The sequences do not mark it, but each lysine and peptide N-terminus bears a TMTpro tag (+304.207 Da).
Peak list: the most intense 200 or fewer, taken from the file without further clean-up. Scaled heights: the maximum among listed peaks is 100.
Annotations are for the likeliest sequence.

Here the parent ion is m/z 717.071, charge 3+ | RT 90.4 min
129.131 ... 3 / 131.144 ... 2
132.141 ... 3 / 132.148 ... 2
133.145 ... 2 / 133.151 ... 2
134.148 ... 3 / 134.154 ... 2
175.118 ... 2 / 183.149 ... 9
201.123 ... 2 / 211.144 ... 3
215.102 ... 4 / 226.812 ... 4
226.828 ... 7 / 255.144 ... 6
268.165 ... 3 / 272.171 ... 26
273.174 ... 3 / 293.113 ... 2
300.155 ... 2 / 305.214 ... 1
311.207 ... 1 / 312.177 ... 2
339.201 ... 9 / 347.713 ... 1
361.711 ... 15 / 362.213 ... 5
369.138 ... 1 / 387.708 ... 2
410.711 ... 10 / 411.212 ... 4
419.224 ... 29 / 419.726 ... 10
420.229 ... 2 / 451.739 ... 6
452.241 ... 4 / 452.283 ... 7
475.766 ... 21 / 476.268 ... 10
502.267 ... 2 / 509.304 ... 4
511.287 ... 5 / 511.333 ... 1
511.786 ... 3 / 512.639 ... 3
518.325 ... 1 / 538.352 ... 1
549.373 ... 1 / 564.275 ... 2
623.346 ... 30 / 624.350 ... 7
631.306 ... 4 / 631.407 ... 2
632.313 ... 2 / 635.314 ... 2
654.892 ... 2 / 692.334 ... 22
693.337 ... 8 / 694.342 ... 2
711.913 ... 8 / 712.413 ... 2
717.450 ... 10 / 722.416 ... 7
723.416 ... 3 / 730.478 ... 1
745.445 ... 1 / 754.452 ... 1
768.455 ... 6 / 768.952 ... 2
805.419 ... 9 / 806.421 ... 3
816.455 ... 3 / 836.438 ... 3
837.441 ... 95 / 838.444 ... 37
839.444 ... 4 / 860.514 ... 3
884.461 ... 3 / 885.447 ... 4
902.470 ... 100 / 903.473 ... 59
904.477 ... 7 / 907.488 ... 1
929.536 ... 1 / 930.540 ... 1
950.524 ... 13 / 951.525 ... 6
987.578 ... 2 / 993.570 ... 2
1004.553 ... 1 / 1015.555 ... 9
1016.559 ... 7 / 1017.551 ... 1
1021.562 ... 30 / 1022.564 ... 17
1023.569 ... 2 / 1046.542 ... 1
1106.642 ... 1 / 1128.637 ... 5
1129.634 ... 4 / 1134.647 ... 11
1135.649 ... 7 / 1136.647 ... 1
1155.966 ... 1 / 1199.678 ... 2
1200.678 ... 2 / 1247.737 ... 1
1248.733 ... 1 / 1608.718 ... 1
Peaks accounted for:
  175.118 y1
  272.171 y2
  564.275 y4
  635.314 y5
  692.334 y6
  805.419 y7
  902.470 y8
  451.739 y8++
  1015.555 y9
  1128.637 y10
  1199.678 y11
  452.283 b1
  509.304 b2
  623.346 b3
  722.416 b4
  837.441 b5
  950.524 b6
  1021.562 b7
  1134.647 b8
  1247.737 b9
  255.144 y2-NH3
  884.461 y8-H2O
  885.447 y8-NH3
  993.570 a7
  183.149 internal IP-CO
  211.144 internal IP
  215.102 internal VD
  268.165 internal PIG
  293.113 internal YE
  300.155 internal DLA
  339.201 internal PIGA
  502.267 internal PIGAY
  631.306 internal PIGAYE
  305.214 whole tag
  129.131 reporter
  131.144 reporter
  132.141 reporter
  132.148 reporter
  133.145 reporter
  133.151 reporter
  134.148 reporter
  134.154 reporter
  273.174 y2 isotope
  452.241 y8++ isotope
  624.350 b3 isotope
  632.313 internal PIGAYE isotope
  693.337 y6 isotope
  694.342 y6 2nd isotope
  723.416 b4 isotope
  806.421 y7 isotope
  838.444 b5 isotope
  839.444 b5 2nd isotope
  903.473 y8 isotope
  904.477 y8 2nd isotope
  951.525 b6 isotope
  1016.559 y9 isotope
  1022.564 b7 isotope
  1023.569 b7 2nd isotope
  1129.634 y10 isotope
  1135.649 b8 isotope
  1136.647 b8 2nd isotope
  1200.678 y11 isotope
  1248.733 b9 isotope
Possible identities:
- FGNVDLALIPIGAYEPR	very high
Modifications: only the fixed ones; Formula: C94[13C]7H158N22[15N]2O27; Intensity explained: 77%; Bond coverage: 15 of 16; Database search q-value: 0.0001; Residues the ladder does not order: Y14-E15

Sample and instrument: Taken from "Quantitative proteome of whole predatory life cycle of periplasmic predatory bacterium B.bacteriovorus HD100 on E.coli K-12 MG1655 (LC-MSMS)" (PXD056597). Source organism: Bdellovibrio bacteriovorus HD100. Experimental condition: strain: HD100 and K-12 MG1655; material: cell pellet; genotype: wild type; medium: Ca/HEPES buffer. The protease used was trypsin. Instrument = Orbitrap Fusion Lumos.